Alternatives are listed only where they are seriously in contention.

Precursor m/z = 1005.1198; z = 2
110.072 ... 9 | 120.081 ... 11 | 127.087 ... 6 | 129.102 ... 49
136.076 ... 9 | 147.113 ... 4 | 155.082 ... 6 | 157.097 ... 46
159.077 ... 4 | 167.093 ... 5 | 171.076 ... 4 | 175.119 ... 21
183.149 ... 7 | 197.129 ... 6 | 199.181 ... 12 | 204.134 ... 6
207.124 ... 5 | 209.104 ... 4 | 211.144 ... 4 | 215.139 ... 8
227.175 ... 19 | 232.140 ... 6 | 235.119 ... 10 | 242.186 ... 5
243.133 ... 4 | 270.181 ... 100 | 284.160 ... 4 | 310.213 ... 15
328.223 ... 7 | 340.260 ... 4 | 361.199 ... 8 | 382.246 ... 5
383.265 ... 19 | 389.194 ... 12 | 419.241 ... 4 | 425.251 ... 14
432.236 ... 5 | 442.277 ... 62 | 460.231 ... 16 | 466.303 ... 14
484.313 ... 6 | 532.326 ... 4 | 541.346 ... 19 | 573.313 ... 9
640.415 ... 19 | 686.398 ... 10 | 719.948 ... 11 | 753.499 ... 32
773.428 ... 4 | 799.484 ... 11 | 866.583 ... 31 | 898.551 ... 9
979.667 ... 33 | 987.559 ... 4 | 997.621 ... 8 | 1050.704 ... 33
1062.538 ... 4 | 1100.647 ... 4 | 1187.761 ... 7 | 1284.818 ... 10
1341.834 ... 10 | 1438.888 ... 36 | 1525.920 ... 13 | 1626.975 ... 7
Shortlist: {"(+43.01)-ILLTSPGPHALLLVVPLGR": "secure"}
Explained intensity: 86%; Cleavages seen: 17 of 18; Protein match: GTPase IMAP family member 4 (GIMAP4, Q9NUV9); Observed mass: 2008.225 Da
Interpreted peaks:
ion	m/z
Imm-H	110.072
int. PG-CO	127.087
a(1)	129.102
int. PG	155.082
b(1)	157.097
y(1)	175.119
int. PL-CO	183.149
int. VP	197.129
int. LL-CO	199.181
int. PH-CO	207.124
int. HA	209.104
int. PL	211.144
int. LT	215.139
int. LL	227.175
y(2)	232.140
int. PH	235.119
a(2)	242.186
b(2)	270.181
int. VPL	310.213
int. LLT	328.223
int. LLL	340.260
b(3)	383.265
int. PGPH	389.194
int. PHAL	419.241
y(4)-NH3	425.251
y(4)	442.277
int. PGPHA	460.231
b(4)-H2O	466.303
b(4)	484.313
int. PHALL	532.326
y(5)	541.346
int. PGPHAL	573.313
y(6)	640.415
y(14) 2+	719.948
y(7)	753.499
y(8)	866.583
y(9)	979.667
y(10)	1050.704
y(11)	1187.761
y(12)	1284.818
y(13)	1341.834
y(14)	1438.888
y(15)	1525.920
y(16)	1626.975

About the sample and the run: Taxonomy: Homo sapiens. Conditions of this sample: clinical group: histologically normal; time: adult; material: CD4+ T cells; extract: SDS-PAGE gel protein fractionation; method: gel fractionation, LTQ Orbitrap Velos; fraction: 15. Fragmentation was carried out by HCD.